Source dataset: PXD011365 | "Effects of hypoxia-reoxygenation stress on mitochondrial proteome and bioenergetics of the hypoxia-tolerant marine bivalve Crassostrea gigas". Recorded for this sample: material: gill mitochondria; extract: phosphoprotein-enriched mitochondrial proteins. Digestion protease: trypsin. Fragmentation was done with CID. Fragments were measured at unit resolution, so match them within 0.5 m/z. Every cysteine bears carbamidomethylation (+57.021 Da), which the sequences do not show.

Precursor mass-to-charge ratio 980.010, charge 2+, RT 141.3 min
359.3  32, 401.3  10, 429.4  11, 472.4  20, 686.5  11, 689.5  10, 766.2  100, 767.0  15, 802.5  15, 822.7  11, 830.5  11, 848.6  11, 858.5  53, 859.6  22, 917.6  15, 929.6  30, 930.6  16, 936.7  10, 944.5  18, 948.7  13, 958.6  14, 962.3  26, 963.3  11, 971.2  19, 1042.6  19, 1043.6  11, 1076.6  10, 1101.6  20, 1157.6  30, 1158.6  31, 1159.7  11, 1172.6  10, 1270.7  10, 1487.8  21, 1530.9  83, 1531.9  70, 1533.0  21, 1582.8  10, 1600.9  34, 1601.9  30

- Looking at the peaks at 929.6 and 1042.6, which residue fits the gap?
  The distance between the peaks is 113.0, which fits the residue mass of leucine or isoleucine (L/I), 113.1.

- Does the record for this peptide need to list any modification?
  No, none.

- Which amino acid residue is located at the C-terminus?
  Arginine [R].

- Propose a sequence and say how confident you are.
  ISDIPYLDLAGDDVLPSR [very high]

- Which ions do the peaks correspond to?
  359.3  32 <y3+>, 401.3  10 <a4+>, 429.4  11 <b4+>, 472.4  20 <y4+>, 686.5  11 <y6+>, 689.5  10 <b6+>, 766.2  100 <y14++>, 767.0  15 <unassigned>, 802.5  15 <b7+>, 822.7  11 <y15++>, 830.5  11 <unassigned>, 848.6  11 <unassigned>, 858.5  53 <y8+>, 859.6  22 <y8+ isotope>, 917.6  15 <b8+>, 929.6  30 <y9+>, 930.6  16 <y9+ isotope>, 936.7  10 <unassigned>, 944.5  18 <unassigned>, 948.7  13 <unassigned>, 958.6  14 <unassigned>, 962.3  26 <unassigned>, 963.3  11 <unassigned>, 971.2  19 <parent-H2O++>, 1042.6  19 <y10+>, 1043.6  11 <y10+ isotope>, 1076.6  10 <unassigned>, 1101.6  20 <b10+>, 1157.6  30 <y11+>, 1158.6  31 <b11+>, 1159.7  11 <b11+ isotope>, 1172.6  10 <unassigned>, 1270.7  10 <y12+>, 1487.8  21 <b14+>, 1530.9  83 <y14+>, 1531.9  70 <y14+ isotope>, 1533.0  21 <unassigned>, 1582.8  10 <b15-H2O+>, 1600.9  34 <b15+>, 1601.9  30 <b15+ isotope>

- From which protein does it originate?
  Poly(A)-specific ribonuclease PARN (A0A8W8IFX2), residues 432 to 449; it is shared, with other genes numbering 2.

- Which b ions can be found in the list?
  b4, b6, b7, b8, b10, b11, b14 and b15.

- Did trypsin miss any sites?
  Zero.